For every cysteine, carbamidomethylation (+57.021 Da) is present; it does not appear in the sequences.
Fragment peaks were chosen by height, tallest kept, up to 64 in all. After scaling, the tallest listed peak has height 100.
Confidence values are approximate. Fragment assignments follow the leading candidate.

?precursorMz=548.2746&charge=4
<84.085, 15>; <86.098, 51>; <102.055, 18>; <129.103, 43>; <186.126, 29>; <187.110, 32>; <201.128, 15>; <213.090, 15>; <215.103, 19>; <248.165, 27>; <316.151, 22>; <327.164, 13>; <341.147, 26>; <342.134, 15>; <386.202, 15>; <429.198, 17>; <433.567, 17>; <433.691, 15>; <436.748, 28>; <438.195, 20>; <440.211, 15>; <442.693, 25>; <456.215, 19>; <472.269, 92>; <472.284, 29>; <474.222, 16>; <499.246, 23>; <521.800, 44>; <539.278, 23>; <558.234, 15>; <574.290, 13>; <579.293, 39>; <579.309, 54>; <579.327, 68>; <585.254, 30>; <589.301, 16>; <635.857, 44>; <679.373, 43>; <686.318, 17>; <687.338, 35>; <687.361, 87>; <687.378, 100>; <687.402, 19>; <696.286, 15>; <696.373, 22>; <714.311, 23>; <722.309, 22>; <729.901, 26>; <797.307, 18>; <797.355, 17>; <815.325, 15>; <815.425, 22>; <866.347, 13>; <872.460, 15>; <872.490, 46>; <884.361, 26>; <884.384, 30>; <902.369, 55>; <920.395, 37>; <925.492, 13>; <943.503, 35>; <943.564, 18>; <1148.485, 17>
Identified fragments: 248.165 (y2 +TK), 687.361 (y6), 872.490 (y8 +GK), 436.748 (y8 2+), 943.503 (y9 +A), 472.269 (y9 2+), 521.800 (y10 2+ +V), 579.309 (y11 2+ +D), 635.857 (y12 2+ +I), 679.373 (y13 2+ +S), 729.901 (y14 2+ +T), 474.222 (b4), 920.395 (b8), 1148.485 (b10 +ID), 129.103 (y1-H2O), 925.492 (y9-H2O), 327.164 (b3-H2O), 456.215 (b4-H2O), 585.254 (b5-H2O), 714.311 (b6-H2O), 902.369 (b8-H2O), 102.055 (a1), 186.126 (int GK), 187.110 (int DV-CO), 215.103 (int DV), 316.151 (int SID), 341.147 (int PNE), 86.098 (immonium L/I)
Best hit: ESKEEETSIDVAGKPNEVTK
Confidence in the match: 99%
Competing matches: none found
Modified residues: none
Formula: C91H152N24O38
Theoretical neutral mass: 2189.0699 Da
Bonds covered: 10 of 19
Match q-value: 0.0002
Protein match: Monocarboxylate transporter 1 (SLC16A1, P53985)
Taxon: Homo sapiens
Precursor neutral mass: 2189.069 Da
Order taken from the database: E1-E4, G13-K14, P15-V18, T19-K20

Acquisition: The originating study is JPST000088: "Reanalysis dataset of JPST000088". The sample was prepared from Homo sapiens. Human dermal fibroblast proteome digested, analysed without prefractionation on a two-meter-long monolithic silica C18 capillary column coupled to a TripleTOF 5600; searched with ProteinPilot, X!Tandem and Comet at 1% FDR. Protein cleavage by trypsin. The instrument in this experiment was TripleTOF 5600.